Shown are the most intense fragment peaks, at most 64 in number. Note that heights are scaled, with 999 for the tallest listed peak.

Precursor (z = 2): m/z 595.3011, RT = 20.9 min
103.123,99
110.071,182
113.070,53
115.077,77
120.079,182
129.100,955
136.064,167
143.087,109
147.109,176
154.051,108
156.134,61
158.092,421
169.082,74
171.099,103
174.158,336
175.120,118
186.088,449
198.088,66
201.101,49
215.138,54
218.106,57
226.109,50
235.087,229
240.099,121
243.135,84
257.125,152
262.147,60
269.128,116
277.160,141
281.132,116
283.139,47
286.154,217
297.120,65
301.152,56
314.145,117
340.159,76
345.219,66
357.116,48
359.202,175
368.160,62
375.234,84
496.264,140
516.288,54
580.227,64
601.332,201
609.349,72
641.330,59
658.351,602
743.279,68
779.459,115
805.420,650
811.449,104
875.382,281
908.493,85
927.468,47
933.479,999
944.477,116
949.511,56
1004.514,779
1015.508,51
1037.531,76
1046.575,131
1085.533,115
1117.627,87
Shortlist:
  NAAGAFGPELSR (0.99)
Share of listed intensity explained: 48%; Cleavages seen: 9 of 11; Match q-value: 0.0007; Neutral mass: 1188.588 Da
Marked peaks:
* 175.12 = y1
* 262.15 = y2
* 375.23 = y3
* 601.33 = y5
* 658.35 = y6
* 805.42 = y7
* 933.48 = y9
* 1004.51 = y10
* 186.09 = b2
* 257.13 = b3
* 314.15 = b4
* 641.33 = y6-NH3
* 240.10 = b3-NH3
* 297.12 = b4-NH3
* 368.16 = b5-NH3
* 158.09 = a2
* 215.14 = int. EL-CO
* 243.14 = int. EL
* 120.08 = imm(F)
Likely co-fragmented peptide: SM[+15.9949]IEAAEEEGIIHPSR (3+, m/z 595.62): y3 359.20, y4 496.26, y5 609.35, y8 908.49, y9 1037.53

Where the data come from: Proteins were digested with trypsin.